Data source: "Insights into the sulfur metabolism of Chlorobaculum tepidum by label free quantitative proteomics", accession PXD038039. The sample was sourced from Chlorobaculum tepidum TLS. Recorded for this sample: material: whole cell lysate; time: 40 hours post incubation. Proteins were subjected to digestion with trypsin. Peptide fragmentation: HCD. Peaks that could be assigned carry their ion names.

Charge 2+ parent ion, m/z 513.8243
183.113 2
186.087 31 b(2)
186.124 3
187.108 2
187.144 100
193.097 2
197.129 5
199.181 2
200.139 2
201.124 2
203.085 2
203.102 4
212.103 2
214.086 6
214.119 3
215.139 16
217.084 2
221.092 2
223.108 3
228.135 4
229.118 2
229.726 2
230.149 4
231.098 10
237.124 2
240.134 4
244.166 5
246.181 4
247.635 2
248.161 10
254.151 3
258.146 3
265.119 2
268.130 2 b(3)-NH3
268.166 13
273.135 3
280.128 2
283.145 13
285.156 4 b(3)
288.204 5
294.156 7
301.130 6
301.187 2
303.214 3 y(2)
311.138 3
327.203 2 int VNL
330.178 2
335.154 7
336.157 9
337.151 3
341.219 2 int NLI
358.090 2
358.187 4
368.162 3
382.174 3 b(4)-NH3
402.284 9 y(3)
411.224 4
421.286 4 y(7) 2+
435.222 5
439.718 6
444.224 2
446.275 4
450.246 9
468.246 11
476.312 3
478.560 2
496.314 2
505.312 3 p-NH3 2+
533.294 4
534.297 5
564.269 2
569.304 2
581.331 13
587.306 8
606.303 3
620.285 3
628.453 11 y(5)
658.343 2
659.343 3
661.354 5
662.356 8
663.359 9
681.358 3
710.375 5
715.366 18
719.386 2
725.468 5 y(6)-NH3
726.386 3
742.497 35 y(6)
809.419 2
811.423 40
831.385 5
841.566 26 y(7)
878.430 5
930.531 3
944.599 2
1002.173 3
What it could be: {"GQVNLIVKR": 0.95}
PTMs: none
Elemental formula: C45H83N15O12
Explained intensity: 22%
Cleavages seen: 5 of 8
Protein: Cytochrome c (pscC, O07091)
Residues: 173-181
Specificity: one end was not made by the enzyme
Order not shown by the fragments: G1-Q2, K8-R9